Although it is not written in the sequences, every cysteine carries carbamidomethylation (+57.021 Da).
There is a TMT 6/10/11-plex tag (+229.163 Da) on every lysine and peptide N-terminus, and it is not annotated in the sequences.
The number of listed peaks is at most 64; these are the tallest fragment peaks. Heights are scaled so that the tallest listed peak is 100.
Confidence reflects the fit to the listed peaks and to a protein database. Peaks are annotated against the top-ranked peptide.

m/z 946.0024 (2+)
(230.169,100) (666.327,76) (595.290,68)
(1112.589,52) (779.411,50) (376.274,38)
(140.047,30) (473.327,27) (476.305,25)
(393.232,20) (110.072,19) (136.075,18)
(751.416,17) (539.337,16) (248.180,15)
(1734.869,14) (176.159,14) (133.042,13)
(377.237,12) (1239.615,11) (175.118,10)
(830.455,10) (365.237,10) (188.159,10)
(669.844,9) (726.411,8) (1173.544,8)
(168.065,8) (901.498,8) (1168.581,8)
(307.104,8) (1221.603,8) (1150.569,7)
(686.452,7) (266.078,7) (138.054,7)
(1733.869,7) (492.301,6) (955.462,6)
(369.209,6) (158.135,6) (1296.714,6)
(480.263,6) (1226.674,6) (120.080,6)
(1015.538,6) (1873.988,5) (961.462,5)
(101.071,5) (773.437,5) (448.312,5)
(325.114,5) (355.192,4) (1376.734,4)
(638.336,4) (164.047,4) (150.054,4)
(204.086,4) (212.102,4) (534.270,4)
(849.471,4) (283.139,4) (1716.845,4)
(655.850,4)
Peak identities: 376.274 y1 | 539.337 y2 | 773.437 y4 | 830.455 y5 | 901.498 y6 | 1015.538 y7 | 1112.589 y8 | 1296.714 y10 | 393.232 b1 | 480.263 b2 | 595.290 b3 | 666.327 b4 | 779.411 b5 | 365.237 a1 | 638.336 a4 | 751.416 a5 | 212.102 int(PN) | 283.139 int(PNA) | 120.080 immonium F | 136.075 immonium Y | 230.169 whole tag
Peptide matches: {"YSDAIPNAGSFYK": 0.99}
Molecular formula: C82[13C]8H133N17[15N]2O25
Precursor error: -1.4 ppm
Bonds covered: 11 of 12
Protein match: Endoglucanase (NEMVEDRAFT_v1g83869, A7RJE2)
Residues: 193-205
Measured neutral mass: 1889.990 Da
Order taken from the database: S10-F11

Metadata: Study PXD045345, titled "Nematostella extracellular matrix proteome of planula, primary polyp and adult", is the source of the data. Species: Nematostella vectensis. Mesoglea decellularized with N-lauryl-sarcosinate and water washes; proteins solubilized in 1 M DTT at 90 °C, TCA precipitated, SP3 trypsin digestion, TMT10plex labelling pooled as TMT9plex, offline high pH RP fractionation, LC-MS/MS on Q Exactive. Experimental condition: material: decellularized mesoglea (extracellular matrix). Digestion of the proteins employed trypsin. Data acquired on Q Exactive.